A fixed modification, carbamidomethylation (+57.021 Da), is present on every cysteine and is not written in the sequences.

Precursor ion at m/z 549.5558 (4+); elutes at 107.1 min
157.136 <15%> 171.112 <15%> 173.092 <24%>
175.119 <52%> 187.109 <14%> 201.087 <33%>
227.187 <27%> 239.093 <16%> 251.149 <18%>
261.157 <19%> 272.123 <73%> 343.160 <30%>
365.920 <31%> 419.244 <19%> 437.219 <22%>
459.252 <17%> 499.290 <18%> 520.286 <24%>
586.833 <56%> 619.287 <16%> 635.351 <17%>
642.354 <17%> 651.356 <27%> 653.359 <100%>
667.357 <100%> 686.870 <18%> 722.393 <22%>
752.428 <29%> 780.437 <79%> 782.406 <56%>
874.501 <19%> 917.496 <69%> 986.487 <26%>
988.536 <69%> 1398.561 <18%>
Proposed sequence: VKDVGPGVAAEALAHLFTPFR (prob. 99%)
Formula: C102H159N27O27; Matched intensity: 77%; Source protein: histidine kinase (MXAN_4432, Q1D420); Neutral mass: 2194.194 Da
Assigned peaks:
157.136 <15%>(n/a) 171.112 <15%>(internal-VA) 173.092 <24%>(internal-AE-CO)
175.119 <52%>(y1) 187.109 <14%>(n/a) 201.087 <33%>(internal-AE)
227.187 <27%>(n/a) 239.093 <16%>(n/a) 251.149 <18%>(internal-HL)
261.157 <19%>(n/a) 272.123 <73%>(internal-DVG) 343.160 <30%>(internal-AAEA)
365.920 <31%>(n/a) 419.244 <19%>(y3) 437.219 <22%>(n/a)
459.252 <17%>(y7++) 499.290 <18%>(b5) 520.286 <24%>(y4)
586.833 <56%>(y10++) 619.287 <16%>(n/a) 635.351 <17%>(b7-H2O)
642.354 <17%>(y11-H2O++) 651.356 <27%>(y11++) 653.359 <100%>(b7)
667.357 <100%>(y5) 686.870 <18%>(y12++) 722.393 <22%>(y13++)
752.428 <29%>(b8) 780.437 <79%>(y6) 782.406 <56%>(n/a)
874.501 <19%>(n/a) 917.496 <69%>(y7) 986.487 <26%>(n/a)
988.536 <69%>(y8) 1398.561 <18%>(n/a)

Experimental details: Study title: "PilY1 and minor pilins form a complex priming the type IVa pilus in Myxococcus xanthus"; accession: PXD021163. Derived from Myxococcus xanthus DK 1622. enzyme=trypsin. Source instrument: Q Exactive.